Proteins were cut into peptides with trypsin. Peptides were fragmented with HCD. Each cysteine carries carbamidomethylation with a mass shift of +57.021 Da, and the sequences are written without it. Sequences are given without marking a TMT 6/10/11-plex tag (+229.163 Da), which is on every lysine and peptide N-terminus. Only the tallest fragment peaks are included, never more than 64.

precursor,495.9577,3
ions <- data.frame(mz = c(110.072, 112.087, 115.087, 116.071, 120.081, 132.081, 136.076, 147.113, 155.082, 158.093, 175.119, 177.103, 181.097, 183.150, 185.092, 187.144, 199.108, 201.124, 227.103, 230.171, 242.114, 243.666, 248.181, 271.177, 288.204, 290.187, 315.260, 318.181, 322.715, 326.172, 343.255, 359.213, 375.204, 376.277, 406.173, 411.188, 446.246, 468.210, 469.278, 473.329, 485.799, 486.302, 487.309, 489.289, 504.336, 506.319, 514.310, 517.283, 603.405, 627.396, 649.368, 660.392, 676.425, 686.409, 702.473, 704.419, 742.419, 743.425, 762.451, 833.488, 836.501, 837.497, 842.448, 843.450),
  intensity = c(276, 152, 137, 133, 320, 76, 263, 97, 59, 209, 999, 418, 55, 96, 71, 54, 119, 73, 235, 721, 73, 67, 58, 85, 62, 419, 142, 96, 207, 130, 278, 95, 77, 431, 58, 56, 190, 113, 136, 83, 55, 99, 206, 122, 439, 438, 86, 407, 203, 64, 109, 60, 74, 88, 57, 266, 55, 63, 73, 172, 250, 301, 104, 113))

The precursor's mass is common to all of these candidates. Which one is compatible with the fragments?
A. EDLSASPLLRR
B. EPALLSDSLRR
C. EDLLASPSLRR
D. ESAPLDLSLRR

ESAPLDLSLRR, option D.

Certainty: almost certain, 98%
Assignments: 112.087 -> immonium R-NH3, 158.093 -> y1-NH3, 175.119 -> y1, 230.171 -> whole tag, 322.715 -> y5++, 326.172 -> PLD internal, 359.213 -> b1, 446.246 -> b2, 489.289 -> a3, 514.310 -> y4-NH3, 517.283 -> b3, 627.396 -> y5-NH3, 742.419 -> y6-NH3, 842.448 -> b6, 843.450 -> b6 isotope